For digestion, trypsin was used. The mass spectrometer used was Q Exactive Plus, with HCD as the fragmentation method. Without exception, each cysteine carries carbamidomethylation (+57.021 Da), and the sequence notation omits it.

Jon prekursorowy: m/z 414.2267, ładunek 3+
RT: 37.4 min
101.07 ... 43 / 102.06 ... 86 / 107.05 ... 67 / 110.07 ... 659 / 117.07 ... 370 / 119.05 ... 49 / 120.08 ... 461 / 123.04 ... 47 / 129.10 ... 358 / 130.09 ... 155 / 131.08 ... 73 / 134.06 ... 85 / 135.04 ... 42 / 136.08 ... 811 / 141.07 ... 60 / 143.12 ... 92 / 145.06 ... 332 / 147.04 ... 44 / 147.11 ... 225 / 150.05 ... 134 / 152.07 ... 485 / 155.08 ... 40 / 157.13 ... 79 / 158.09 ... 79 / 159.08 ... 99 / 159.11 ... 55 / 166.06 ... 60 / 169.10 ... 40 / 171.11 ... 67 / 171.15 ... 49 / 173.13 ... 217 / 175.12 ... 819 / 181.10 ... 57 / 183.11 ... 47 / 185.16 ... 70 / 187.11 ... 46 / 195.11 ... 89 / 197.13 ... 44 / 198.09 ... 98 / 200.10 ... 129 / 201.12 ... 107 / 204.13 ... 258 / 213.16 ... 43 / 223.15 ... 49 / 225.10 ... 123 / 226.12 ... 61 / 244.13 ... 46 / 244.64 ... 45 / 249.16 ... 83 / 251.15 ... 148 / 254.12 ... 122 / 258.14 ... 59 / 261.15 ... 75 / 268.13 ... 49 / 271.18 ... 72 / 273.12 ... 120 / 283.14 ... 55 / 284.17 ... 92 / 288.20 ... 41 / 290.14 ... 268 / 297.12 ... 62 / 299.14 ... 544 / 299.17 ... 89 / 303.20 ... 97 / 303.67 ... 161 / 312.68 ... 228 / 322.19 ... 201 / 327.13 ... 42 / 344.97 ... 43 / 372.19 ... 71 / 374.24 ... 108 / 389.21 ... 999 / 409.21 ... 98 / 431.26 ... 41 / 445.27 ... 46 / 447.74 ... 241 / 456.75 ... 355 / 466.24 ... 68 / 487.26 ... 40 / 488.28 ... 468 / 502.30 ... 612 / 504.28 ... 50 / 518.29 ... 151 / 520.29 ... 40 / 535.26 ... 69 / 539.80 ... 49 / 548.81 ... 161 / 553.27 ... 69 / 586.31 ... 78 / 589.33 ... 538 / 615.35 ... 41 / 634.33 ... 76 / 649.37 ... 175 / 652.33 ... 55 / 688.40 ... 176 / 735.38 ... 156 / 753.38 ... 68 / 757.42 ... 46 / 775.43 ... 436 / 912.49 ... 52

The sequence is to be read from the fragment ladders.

Given a precursor m/z of 414.2267 and a charge of 3+, the neutral mass equals 1239.658 Da.

y series, read from the C-terminus, beginning at water plus a proton (19.018):
y1 175.12: +156.10 = R
y2 290.14: +115.02 = D
y3 389.21: +99.07 = V
y4 488.28: +99.07 = V
y5 589.33: +101.05 = T
y6 688.40: +99.07 = V
y7 775.43: +87.03 = S
y8 912.49: +137.06 = H
End of the y ladder to MH+: 328.18 = an unresolved gap

The b-ion series, read from the N-terminus, with a start of 1.007 (one proton):
b2 145.06: +144.05 = a mass that would fit G + S
b? 466.24: +321.18 = an unresolved gap
b? 553.27: +87.03 = S
b? 753.38: +200.11 = a mass that would fit L/I + S, or T + V

The complement of y 912.49 lies 184.12 from b 145.06: a mass that would fit A + L/I

These steps get as far as {144.05}{184.12}HSVTVVDR, leaving the gaps open.

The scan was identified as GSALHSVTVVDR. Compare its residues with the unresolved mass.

- GS: calculated 144.053, observed 144.05
- AL: calculated 184.121, observed 184.12
The whole peptide comes to 1239.657 Da, against 1239.658 measured.

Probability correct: 99%
Fragment assignments: 175.12 = y1 +R; 290.14 = y2 +D; 389.21 = y3 +V; 195.11 = y3++; 488.28 = y4 +V; 244.64 = y4++; 589.33 = y5 +T; 688.40 = y6 +V; 775.43 = y7 +S; 912.49 = y8 +H; 456.75 = y8++; 548.81 = y10++ +AL; 145.06 = b2 +GS; 466.24 = b5 +ALH; 553.27 = b6 +S; 753.38 = b8 +VT; 158.09 = y1-NH3; 273.12 = y2-NH3; 372.19 = y3-NH3; 757.42 = y7-H2O; 447.74 = y8-H2O++; 504.28 = y9-H2O++; 539.80 = y10-H2O++; 198.09 = b3-H2O; 535.26 = b6-H2O; 268.13 = b6-H2O++; 634.33 = b7-H2O; 735.38 = b8-H2O; 117.07 = a2; 131.08 = int. SA-CO; 141.07 = int. SA-H2O; 159.08 = int. SA; 159.11 = int. SV-CO; 169.10 = int. SV-H2O; 173.13 = int. VT-CO; 183.11 = int. VT-H2O; 187.11 = int. SV; 201.12 = int. VT; 223.15 = int. LH-CO; 225.10 = int. HS; 251.15 = int. LH; 322.19 = int. ALH; 110.07 = imm H